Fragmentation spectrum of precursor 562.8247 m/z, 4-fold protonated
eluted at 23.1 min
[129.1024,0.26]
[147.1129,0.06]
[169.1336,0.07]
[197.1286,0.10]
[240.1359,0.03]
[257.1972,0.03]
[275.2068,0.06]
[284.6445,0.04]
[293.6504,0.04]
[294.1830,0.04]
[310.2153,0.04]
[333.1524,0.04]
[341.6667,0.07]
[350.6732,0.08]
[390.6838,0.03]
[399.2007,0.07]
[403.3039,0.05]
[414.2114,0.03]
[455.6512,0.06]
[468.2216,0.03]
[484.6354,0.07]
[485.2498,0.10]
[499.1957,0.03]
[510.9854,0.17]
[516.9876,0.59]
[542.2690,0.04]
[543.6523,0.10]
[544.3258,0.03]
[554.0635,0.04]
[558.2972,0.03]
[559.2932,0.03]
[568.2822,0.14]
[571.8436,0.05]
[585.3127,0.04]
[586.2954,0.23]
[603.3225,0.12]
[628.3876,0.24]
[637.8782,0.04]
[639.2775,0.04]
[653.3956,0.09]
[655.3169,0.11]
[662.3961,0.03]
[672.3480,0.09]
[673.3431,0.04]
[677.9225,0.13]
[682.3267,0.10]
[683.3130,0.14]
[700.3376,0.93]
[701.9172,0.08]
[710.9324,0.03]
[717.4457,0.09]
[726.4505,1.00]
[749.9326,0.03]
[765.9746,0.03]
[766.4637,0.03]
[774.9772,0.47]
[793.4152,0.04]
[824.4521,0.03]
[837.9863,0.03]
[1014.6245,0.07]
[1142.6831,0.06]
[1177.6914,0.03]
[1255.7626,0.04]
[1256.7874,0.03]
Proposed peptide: QREATNPPVIQEEKPKKKK [99%]
Formula: C98H170N30O30; Calculated mass: 2247.2699 Da; Intensity explained: 80%; Cleavages seen: 12 of 18; Taxon: Homo sapiens; Order not shown by the fragments: Q1-E3, E12-K16
Fragment ions:
726.4505  y12^2
700.3376  b6
516.9876  y13^3
774.9772  y13^2
129.1024  y1-H2O
628.3876  y10^2
586.2954  b5
568.2822  b5-H2O
683.3130  b6-NH3
677.9225  y11^2
485.2498  b4
197.1286  internal PV
682.3267  b6-H2O
717.4457  y12-H2O^2
350.6732  b6^2
399.2007  b7^2
484.6354  y12^3
341.6667  b6-H2O^2
169.1336  internal PV-CO
1014.6245  y8
1142.6831  y9
147.1129  y1
275.2068  y2
571.8436  y9^2
403.3039  y3
1255.7626  y10
293.6504  b5^2
673.3431  b12-H2O^2
284.6445  b5-H2O^2
310.2153  internal PVI
294.1830  internal PPV
390.6838  b7-NH3^2
414.2114  b3
765.9746  y13-H2O^2
257.1972  y2-H2O
558.2972  a5
468.2216  b4-NH3
766.4637  y13-NH3^2

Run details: Species of origin: Homo sapiens. The fragments were produced by HCD.